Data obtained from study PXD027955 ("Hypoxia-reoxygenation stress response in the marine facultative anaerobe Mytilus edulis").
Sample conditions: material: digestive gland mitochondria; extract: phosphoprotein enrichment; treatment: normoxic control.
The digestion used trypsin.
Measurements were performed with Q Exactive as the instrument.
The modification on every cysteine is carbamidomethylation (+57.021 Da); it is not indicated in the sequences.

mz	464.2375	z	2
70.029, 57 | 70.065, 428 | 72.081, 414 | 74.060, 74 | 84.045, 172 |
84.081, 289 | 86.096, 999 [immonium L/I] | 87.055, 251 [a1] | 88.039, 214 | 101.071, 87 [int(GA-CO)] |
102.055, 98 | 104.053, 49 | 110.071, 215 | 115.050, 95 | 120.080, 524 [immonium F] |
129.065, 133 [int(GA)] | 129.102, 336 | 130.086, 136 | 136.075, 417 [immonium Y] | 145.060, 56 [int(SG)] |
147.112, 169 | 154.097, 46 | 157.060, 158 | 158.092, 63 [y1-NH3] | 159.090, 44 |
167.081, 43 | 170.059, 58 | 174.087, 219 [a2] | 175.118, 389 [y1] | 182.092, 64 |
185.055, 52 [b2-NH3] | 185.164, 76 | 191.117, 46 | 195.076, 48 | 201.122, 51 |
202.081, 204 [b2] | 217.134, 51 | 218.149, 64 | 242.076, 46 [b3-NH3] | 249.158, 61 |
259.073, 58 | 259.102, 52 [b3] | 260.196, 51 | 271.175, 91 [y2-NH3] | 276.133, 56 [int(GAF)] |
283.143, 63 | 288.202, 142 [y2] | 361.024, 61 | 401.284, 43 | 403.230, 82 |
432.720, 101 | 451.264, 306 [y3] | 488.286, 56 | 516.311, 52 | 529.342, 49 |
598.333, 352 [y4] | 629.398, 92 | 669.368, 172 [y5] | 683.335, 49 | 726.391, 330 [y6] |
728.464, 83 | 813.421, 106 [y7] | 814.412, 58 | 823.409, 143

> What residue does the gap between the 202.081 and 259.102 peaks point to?
Gap 57.021: glycine (G), residue mass 57.021.

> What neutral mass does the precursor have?
Take the m/z, subtract 1.00728, multiply what remains by 2, and you get 926.460 Da.

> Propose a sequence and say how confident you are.
NSGAFYIR 99%